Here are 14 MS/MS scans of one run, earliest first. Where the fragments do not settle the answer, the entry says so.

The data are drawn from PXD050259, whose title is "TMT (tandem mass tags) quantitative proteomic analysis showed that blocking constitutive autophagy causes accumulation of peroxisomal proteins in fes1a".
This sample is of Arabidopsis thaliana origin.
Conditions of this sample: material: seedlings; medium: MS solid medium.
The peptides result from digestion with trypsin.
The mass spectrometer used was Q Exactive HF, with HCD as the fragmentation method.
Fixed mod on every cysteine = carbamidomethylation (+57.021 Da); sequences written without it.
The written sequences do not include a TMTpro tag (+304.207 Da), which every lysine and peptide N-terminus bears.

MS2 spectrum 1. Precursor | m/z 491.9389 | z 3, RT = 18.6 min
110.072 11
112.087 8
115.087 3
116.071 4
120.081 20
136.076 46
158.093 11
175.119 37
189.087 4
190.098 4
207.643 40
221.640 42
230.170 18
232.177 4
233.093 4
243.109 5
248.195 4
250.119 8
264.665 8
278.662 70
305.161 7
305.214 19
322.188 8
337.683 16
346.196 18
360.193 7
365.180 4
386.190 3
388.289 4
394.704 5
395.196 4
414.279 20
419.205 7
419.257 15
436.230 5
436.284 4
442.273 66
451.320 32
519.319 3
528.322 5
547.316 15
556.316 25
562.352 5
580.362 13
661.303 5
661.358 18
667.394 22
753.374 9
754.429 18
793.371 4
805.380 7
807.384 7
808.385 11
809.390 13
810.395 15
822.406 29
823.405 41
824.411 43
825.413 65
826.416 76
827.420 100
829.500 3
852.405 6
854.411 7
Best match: HNYSSEK via the M+1 peak [high, 98%]
Chemical formula: C52[13C]14H103N13[15N]4O20
Neutral mass: 1472.795 Da (M+1 peak)
Fragment matches: 110.07 [immonium H] | 136.08 [immonium Y] | 221.64 [b1 2+] | 278.66 [b2 2+] | 305.21 [tag ion] | 360.19 [b3 2+] | 394.70 [b4-H2O 2+] | 395.20 [b4-NH3 2+] | 414.28 [a1] | 442.27 [b1] | 451.32 [y1] | 528.32 [a2] | 556.32 [b2] | 562.35 [y2-H2O] | 580.36 [y2] | 667.39 [y3] | 754.43 [y4]

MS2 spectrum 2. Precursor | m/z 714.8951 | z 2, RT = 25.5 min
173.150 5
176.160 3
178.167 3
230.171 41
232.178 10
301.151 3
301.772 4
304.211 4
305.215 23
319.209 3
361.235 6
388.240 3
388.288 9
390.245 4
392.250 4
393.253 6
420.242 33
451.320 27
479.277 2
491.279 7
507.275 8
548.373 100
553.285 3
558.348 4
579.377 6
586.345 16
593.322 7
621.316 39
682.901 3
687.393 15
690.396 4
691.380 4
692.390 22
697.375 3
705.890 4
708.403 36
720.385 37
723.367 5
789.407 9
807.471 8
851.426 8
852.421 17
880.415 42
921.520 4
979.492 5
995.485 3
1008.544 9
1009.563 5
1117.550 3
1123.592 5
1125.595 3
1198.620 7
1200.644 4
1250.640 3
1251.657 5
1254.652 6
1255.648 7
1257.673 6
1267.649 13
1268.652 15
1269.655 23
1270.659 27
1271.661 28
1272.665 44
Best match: DSNVCPK via the M+1 peak [high, 99%]
Chemical formula: C48[13C]14H104N12[15N]4O19S
Neutral mass: 1427.776 Da (M+1 peak)
Fragment matches: 301.15 [int. SNV] | 305.22 [tag ion] | 392.25 [a1] | 420.24 [b1] | 451.32 [y1] | 479.28 [a2] | 507.28 [b2] | 548.37 [y2] | 593.32 [a3] | 621.32 [b3] | 690.40 [y3-H2O] | 691.38 [y3-NH3] | 692.39 [a4] | 708.40 [y3] | 720.39 [b4] | 807.47 [y4] | 852.42 [a5] | 880.42 [b5] | 921.52 [y5] | 1008.54 [y6]

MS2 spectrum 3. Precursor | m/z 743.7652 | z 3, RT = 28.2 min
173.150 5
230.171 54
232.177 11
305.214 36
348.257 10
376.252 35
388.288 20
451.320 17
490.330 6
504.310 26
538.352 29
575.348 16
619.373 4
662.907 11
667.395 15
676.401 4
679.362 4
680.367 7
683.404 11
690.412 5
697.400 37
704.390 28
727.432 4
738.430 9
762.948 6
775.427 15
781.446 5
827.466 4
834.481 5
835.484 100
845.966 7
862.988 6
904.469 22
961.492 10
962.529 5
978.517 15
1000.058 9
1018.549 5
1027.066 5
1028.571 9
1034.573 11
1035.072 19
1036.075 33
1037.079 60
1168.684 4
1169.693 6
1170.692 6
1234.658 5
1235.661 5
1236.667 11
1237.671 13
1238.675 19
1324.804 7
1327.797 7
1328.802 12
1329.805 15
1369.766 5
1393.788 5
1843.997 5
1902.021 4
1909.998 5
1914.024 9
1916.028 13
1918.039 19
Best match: AQAEAEGKPAESK via the M+1 peak [high, 99%]
Chemical formula: C78[13C]21H165N19[15N]6O31
Neutral mass: 2228.274 Da (M+1 peak)
Fragment matches: 305.21 [tag ion] | 348.26 [a1] | 376.25 [b1] | 451.32 [y1] | 490.33 [int. GK] | 504.31 [b2] | 538.35 [y2] | 575.35 [b3] | 619.37 [int. EGK] | 662.91 [y7 2+] | 667.40 [y3] | 690.41 [int. AEGK] | 697.40 [b8 2+] | 704.39 [b4] | 727.43 [y8 2+] | 738.43 [y4] | 762.95 [y9 2+] | 775.43 [b5] | 781.45 [b10 2+] | 827.47 [y10 2+] | 835.48 [y5] | 845.97 [b11 2+] | 862.99 [y11 2+] | 904.47 [b6] | 961.49 [b7] | 1324.80 [y7] | 1393.79 [b8]

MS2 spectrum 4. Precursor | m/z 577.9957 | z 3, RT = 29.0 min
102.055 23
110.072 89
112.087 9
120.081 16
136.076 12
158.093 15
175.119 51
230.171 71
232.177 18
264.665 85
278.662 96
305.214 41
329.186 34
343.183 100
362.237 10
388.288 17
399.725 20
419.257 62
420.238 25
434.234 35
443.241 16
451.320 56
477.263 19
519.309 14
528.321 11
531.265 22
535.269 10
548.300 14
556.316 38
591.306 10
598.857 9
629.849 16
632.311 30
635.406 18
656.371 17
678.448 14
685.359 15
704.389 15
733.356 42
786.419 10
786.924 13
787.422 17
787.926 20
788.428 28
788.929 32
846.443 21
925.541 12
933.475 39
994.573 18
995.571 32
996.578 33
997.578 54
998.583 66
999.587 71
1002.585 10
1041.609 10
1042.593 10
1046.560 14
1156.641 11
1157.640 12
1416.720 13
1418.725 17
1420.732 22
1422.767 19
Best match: DDKAYGVAQR via the M+1 peak [low, 60%]
Neutral mass: 1730.965 Da (M+1 peak)
Fragment matches: 112.09 [immonium R-NH3] | 136.08 [immonium Y] | 158.09 [y1-NH3] | 175.12 [y1] | 305.21 [tag ion] | 420.24 [b1] | 535.27 [b2] | 598.86 [y8 2+] | 629.85 [b6 2+] | 656.37 [y9 2+]

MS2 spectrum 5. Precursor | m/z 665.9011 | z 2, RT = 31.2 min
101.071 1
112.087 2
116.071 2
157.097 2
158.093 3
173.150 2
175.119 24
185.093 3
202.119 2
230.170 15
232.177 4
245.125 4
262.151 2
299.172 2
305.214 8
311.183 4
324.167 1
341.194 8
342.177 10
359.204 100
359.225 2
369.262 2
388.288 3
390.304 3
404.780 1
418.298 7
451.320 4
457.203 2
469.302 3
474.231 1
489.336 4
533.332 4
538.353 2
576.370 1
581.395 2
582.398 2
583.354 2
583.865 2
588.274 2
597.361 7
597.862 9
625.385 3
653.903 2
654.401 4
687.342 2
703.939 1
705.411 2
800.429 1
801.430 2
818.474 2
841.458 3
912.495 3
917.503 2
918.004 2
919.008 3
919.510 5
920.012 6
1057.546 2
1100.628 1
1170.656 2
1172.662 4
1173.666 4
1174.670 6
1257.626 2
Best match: LASESSK via the M+1 peak [medium, 80%]
Neutral mass: 1329.788 Da (M+1 peak)
Fragment matches: 305.21 [tag ion] | 390.30 [a1] | 418.30 [b1] | 451.32 [y1] | 489.34 [b2] | 538.35 [y2] | 576.37 [b3] | 625.39 [y3] | 705.41 [b4] | 841.46 [y5] | 912.50 [y6]

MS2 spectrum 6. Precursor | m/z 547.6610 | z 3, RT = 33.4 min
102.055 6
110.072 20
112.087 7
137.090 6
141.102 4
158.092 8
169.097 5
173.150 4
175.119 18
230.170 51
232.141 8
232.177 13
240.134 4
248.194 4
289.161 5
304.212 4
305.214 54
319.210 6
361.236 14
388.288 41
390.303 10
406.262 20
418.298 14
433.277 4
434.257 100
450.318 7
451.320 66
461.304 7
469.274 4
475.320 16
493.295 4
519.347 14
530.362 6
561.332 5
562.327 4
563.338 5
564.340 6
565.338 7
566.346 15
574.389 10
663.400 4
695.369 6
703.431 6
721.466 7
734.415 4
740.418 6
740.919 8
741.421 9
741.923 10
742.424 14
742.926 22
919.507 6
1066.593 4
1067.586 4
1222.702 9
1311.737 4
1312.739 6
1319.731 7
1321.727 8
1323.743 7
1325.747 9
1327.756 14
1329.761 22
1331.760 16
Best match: IGVETDKGGR via the M+1 peak [high, 99%]
Chemical formula: C58[13C]14H124N16[15N]4O22
Neutral mass: 1639.961 Da (M+1 peak)
Fragment matches: 102.06 [immonium E] | 112.09 [immonium R-NH3] | 158.09 [y1-NH3] | 175.12 [y1] | 232.14 [y2] | 289.16 [y3] | 305.21 [tag ion] | 361.24 [y4 2+] | 390.30 [a1] | 418.30 [b1] | 469.27 [y6 2+] | 475.32 [b2] | 574.39 [b3] | 703.43 [b4] | 721.47 [y4] | 919.51 [b6]

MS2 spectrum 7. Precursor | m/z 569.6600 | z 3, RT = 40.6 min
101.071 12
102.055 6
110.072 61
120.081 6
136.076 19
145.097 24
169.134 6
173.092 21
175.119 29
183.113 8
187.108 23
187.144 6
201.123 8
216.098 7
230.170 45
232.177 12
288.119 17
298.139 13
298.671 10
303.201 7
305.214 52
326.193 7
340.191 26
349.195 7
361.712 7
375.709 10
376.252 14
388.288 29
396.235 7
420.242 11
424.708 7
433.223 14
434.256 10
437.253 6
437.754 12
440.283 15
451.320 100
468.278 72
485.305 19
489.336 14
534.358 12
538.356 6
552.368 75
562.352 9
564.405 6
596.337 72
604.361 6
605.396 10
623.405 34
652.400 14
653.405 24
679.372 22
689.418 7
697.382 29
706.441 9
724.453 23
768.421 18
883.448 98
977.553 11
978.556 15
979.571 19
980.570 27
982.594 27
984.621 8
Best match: YQTADVTATK via the M+1 peak [high, 99%]
Chemical formula: C63[13C]14H126N14[15N]4O24
Species: Arabidopsis thaliana
Neutral mass: 1705.958 Da (M+1 peak)
Fragment matches: 101.07 [immonium Q] | 136.08 [immonium Y] | 145.10 [int. TA-CO] | 173.09 [int. TA] | 183.11 [int. VT-H2O] | 201.12 [int. VT] | 288.12 [int. TAD] | 303.20 [y3-H2O 2+] | 305.21 [tag ion] | 440.28 [a1] | 451.32 [y1] | 468.28 [b1] | 534.36 [y2-H2O] | 552.37 [y2] | 596.34 [b2] | 605.40 [y3-H2O] | 623.41 [y3] | 679.37 [b3-H2O] | 697.38 [b3] | 706.44 [y4-H2O] | 724.45 [y4] | 768.42 [b4] | 883.45 [b5]

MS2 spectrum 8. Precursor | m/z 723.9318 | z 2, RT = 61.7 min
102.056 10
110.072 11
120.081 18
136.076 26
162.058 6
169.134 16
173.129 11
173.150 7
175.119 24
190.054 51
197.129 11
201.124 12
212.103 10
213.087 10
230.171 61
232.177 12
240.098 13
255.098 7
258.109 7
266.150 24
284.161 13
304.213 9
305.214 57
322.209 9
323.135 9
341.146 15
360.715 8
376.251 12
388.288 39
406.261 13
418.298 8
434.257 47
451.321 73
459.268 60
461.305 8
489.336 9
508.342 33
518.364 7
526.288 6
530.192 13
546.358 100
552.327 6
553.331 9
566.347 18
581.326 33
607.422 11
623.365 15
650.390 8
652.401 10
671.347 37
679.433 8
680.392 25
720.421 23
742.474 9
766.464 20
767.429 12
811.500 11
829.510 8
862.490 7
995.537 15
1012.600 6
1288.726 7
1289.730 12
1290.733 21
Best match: EFVSLDK via the M+1 peak [high, 99%]
Chemical formula: C54[13C]14H110N10[15N]4O19
Neutral mass: 1445.849 Da (M+1 peak)
Fragment matches: 102.06 [immonium E] | 120.08 [immonium F] | 305.21 [tag ion] | 406.26 [a1] | 434.26 [b1] | 451.32 [y1] | 553.33 [a2] | 566.35 [y2] | 581.33 [b2] | 652.40 [a3] | 679.43 [y3] | 680.39 [b3] | 766.46 [y4] | 767.43 [b4] | 995.54 [b6] | 1012.60 [y6]

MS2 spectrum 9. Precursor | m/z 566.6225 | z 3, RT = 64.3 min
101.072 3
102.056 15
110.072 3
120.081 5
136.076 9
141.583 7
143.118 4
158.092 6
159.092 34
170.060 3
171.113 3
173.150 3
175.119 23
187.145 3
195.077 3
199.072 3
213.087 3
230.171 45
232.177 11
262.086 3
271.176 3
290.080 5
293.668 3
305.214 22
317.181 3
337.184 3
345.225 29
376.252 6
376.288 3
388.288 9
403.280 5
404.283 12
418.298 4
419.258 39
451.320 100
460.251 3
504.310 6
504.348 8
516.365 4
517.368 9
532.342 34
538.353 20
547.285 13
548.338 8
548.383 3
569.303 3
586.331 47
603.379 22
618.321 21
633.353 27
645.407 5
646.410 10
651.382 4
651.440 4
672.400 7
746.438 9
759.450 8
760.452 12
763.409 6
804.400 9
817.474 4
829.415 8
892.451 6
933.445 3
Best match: NLACEWASDGIR via the M+2 peak [high, 99%]
Chemical formula: C66[13C]7H115N19[15N]2O23S
Species: Arabidopsis thaliana
Neutral mass: 1696.846 Da (M+2 peak)
Fragment matches: 102.06 [immonium E] | 158.09 [y1-NH3] | 159.09 [immonium W] | 175.12 [y1] | 271.18 [y2-NH3] | 305.21 [tag ion] | 345.23 [y3] | 419.26 [b1] | 460.25 [y4] | 504.35 [a2] | 532.34 [b2] | 547.29 [y5] | 603.38 [b3] | 618.32 [y6] | 763.41 [b4] | 804.40 [y7] | 892.45 [b5] | 933.45 [y8]

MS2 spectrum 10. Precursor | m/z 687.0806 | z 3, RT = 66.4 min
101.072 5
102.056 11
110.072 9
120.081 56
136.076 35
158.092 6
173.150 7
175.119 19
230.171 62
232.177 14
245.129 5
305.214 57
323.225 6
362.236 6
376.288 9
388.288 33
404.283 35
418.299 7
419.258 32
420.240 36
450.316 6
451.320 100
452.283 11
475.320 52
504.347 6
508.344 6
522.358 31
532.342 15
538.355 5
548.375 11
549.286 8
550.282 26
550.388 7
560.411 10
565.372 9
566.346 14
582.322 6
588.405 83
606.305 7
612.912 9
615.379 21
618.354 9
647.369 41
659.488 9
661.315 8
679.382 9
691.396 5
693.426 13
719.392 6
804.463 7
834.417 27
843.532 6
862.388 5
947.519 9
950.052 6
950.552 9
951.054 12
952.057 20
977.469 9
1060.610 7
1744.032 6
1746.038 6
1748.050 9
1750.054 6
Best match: DEGIDLLKDK via the M+1 peak [high, 99%]
Chemical formula: C73[13C]21H159N15[15N]6O28
Neutral mass: 2058.220 Da (M+1 peak)
Fragment matches: 102.06 [immonium E] | 305.21 [tag ion] | 420.24 [b1] | 451.32 [y1] | 549.29 [b2] | 566.35 [y2] | 606.31 [b3] | 612.91 [y5 2+] | 691.40 [a4] | 719.39 [b4] | 804.46 [b9 2+] | 834.42 [b5]

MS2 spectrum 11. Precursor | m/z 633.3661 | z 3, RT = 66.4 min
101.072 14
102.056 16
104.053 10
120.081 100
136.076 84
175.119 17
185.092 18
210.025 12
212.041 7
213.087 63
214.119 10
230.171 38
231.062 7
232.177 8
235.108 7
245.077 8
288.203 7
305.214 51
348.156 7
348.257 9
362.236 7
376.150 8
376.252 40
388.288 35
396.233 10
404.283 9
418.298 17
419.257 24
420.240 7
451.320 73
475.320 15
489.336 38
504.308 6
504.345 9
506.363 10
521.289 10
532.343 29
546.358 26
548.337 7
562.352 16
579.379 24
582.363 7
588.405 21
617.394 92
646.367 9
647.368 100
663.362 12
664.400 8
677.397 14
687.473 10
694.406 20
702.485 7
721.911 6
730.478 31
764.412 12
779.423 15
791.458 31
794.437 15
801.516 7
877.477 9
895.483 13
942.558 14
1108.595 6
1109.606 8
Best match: ALQLPDYPDQK via the M+2 peak [high, 99%]
Chemical formula: C74[13C]14H140N16[15N]4O25
Neutral mass: 1897.076 Da (M+2 peak)
Fragment matches: 101.07 [immonium Q] | 136.08 [immonium Y] | 305.21 [tag ion] | 348.26 [a1] | 376.15 [int. PDY] | 376.25 [b1] | 396.23 [y4 2+] | 451.32 [y1] | 489.34 [b2] | 562.35 [y2-NH3] | 579.38 [y2] | 617.39 [b3] | 694.41 [y3] | 702.49 [a4] | 730.48 [b4] | 791.46 [y4] | 942.56 [b6]

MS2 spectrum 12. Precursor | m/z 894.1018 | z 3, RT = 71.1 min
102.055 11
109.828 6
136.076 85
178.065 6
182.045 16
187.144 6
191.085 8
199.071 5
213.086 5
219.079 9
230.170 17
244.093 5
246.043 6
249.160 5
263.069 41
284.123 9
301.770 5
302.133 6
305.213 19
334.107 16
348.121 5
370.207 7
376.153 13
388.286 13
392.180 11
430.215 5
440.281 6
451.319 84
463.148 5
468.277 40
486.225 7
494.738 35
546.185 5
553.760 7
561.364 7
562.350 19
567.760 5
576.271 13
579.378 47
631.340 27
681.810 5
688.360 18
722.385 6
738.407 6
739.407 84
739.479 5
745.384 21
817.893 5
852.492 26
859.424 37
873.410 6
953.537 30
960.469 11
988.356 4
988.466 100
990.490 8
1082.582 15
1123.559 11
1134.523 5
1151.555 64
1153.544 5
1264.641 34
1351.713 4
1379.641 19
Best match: YYGGNEYIDM[Oxidation]AETLCQK via the M+1 peak [high, 99%]
Chemical formula: C105[13C]14H181N23[15N]4O38S2
Neutral mass: 2679.284 Da (M+1 peak)
Fragment matches: 102.06 [immonium E] | 136.08 [immonium Y] | 191.09 [int. M[Oxidation]A-CO] | 219.08 [int. M[Oxidation]A] | 244.09 [int. NE] | 263.07 [int. DM[Oxidation]] | 284.12 [int. AET-H2O] | 302.13 [int. AET] | 305.21 [tag ion] | 334.11 [int. DM[Oxidation]A] | 348.12 [int. M[Oxidation]AE] | 370.21 [y3 2+] | 376.15 [int. IDM[Oxidation]] | 392.18 [int. YID] | 440.28 [a1] | 451.32 [y1] | 463.15 [int. DM[Oxidation]AE] | 468.28 [b1] | 561.36 [y2-H2O] | 562.35 [y2-NH3] | 579.38 [y2] | 631.34 [b2] | 688.36 [b3] | 722.39 [y3-NH3] | 739.41 [y3] | 745.38 [b4] | 852.49 [y4] | 859.42 [b5] | 953.54 [y5] | 960.47 [a6] | 988.47 [b6] | 1082.58 [y6] | 1379.64 [b9]

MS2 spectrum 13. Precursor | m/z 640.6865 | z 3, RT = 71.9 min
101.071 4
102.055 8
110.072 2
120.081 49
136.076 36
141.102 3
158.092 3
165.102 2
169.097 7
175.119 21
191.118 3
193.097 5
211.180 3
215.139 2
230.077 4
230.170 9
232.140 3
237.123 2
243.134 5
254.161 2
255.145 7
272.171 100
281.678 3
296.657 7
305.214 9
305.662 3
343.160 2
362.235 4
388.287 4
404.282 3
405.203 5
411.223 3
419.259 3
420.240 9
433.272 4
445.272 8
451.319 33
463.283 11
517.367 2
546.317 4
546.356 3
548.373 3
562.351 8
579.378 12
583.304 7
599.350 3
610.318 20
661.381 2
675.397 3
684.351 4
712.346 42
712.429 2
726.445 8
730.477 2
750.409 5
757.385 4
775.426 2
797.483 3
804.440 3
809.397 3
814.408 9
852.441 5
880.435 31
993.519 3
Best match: DYEPAIEAFQK via the M+1 peak [high, 99%]
Chemical formula: C76[13C]14H137N15[15N]4O26
Neutral mass: 1919.038 Da (M+1 peak)
Fragment matches: 101.07 [immonium Q] | 102.06 [immonium E] | 120.08 [immonium F] | 136.08 [immonium Y] | 141.10 [int. PA-CO] | 169.10 [int. PA] | 215.14 [int. IE-CO] | 243.13 [int. IE] | 281.68 [y2-NH3 2+] | 305.21 [tag ion] | 411.22 [int. EPAI] | 420.24 [b1] | 451.32 [y1] | 562.35 [y2-NH3] | 579.38 [y2] | 583.30 [b2] | 684.35 [a3] | 712.35 [b3] | 726.45 [y3] | 750.41 [y10 2+] | 797.48 [y4] | 809.40 [b4] | 852.44 [a5] | 880.44 [b5] | 993.52 [b6]

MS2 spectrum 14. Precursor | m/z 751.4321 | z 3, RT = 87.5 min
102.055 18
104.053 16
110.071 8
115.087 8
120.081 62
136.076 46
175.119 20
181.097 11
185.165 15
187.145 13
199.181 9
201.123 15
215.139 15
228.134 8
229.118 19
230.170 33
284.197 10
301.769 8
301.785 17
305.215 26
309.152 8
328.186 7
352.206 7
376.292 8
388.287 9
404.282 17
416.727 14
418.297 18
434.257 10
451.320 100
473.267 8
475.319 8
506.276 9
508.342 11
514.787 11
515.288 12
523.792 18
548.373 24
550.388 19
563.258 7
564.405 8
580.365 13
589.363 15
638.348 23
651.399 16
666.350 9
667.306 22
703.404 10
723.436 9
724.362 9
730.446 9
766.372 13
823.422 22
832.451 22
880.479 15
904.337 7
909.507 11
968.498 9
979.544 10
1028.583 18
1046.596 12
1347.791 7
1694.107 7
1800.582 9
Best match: IGNNEITILVNDAEK via the M+1 peak [high, 99%]
Chemical formula: C86[13C]14H169N21[15N]4O32
Species: Arabidopsis thaliana
Neutral mass: 2251.274 Da (M+1 peak)
Fragment matches: 102.06 [immonium E] | 305.22 [tag ion] | 418.30 [b1] | 451.32 [y1] | 475.32 [b2] | 580.37 [y2] | 589.36 [b3] | 651.40 [y3] | 703.40 [b4] | 832.45 [b5] | 880.48 [y5] | 979.54 [y6] | 1028.58 [b7-H2O] | 1046.60 [b7]